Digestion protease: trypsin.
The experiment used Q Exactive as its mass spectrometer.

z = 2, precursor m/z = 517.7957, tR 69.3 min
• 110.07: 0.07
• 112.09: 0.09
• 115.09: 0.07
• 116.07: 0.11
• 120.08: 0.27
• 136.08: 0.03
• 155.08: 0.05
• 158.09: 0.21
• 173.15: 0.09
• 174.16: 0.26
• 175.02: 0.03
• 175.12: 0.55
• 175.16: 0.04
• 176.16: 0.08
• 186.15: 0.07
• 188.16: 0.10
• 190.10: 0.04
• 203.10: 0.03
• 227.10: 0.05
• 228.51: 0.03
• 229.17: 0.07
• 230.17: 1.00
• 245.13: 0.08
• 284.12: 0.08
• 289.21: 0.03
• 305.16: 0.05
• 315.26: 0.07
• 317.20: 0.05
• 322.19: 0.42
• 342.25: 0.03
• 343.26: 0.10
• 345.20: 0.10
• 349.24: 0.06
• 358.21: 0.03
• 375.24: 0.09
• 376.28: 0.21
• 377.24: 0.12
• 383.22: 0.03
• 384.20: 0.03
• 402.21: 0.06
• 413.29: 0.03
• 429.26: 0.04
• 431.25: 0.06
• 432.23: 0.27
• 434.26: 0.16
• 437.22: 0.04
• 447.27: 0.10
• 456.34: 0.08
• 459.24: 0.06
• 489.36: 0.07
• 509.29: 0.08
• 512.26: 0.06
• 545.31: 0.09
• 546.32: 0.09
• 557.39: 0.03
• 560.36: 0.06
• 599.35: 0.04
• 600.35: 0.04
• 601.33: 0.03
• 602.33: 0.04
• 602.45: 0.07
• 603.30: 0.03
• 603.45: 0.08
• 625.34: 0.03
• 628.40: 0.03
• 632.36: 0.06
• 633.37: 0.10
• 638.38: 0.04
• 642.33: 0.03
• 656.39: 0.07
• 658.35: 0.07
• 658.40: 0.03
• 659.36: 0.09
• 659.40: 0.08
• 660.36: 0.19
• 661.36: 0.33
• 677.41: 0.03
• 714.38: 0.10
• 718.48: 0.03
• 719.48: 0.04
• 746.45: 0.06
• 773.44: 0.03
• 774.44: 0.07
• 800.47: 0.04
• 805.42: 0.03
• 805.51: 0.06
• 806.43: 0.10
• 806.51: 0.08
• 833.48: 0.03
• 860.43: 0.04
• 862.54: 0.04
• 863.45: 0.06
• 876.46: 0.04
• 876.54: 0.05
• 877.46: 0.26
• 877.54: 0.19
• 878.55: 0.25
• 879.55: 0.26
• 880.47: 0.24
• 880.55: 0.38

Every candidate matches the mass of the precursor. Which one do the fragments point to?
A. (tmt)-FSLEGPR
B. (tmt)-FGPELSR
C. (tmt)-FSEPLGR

(B)

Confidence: 0.95
Fragment annotation: 112.09 R-NH3 immonium; 120.08 F immonium; 158.09 y1-NH3; 175.12 y1; 230.17 tag ion; 245.13 y2-NH3; 349.24 a1; 358.21 y3-NH3; 375.24 y3; 377.24 b1; 434.26 b2; 601.33 y5; 632.36 a4; 658.35 y6; 660.36 b4; 773.44 b5